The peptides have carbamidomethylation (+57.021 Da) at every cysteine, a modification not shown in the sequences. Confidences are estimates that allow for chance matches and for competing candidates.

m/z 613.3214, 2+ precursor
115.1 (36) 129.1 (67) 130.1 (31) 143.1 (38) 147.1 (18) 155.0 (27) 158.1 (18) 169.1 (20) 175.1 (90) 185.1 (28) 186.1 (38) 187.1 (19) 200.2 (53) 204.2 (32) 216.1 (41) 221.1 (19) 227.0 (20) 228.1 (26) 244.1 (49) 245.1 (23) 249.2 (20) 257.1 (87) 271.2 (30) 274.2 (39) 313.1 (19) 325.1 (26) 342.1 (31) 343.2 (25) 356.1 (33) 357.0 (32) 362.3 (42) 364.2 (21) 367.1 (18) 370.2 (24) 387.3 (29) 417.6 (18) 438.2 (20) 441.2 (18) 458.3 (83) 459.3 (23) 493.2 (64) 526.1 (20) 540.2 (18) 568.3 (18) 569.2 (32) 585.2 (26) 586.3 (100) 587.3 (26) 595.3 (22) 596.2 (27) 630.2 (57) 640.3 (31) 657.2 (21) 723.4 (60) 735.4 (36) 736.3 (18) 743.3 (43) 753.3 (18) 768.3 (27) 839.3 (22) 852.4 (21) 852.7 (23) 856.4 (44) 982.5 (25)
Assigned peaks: y1 = 147.1, y2 = 204.2, y4 = 493.2, y5 = 630.2, y6 = 743.3, y7 = 856.4, b2 = 143.1, b3 = 257.1, b4 = 370.2, b6 = 596.2, b10 2+ = 540.2, y1-H2O = 129.1, y2-H2O = 186.1, a2 = 115.1
Peptide: AANIILHCEGK
Assignment confidence: 0.99
Also possible: n/a
Precursor error: -0.2 ppm
Share of listed intensity explained: 28%
Backbone bonds with an ion: 8 of 10
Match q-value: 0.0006
Protein: Arabinose 5-phosphate isomerase GutQ (gutQ, Q8X4S5)
Observed mass: 1224.628 Da
Order taken from the database: C8-E9

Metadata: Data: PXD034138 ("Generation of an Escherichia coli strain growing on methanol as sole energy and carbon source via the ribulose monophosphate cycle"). Taxon: Escherichia coli. Conditions of this sample: material: cells. Enzyme: trypsin. Spectrometer: Orbitrap Fusion Lumos. Fragment masses are of low resolution, good to about 0.5 m/z.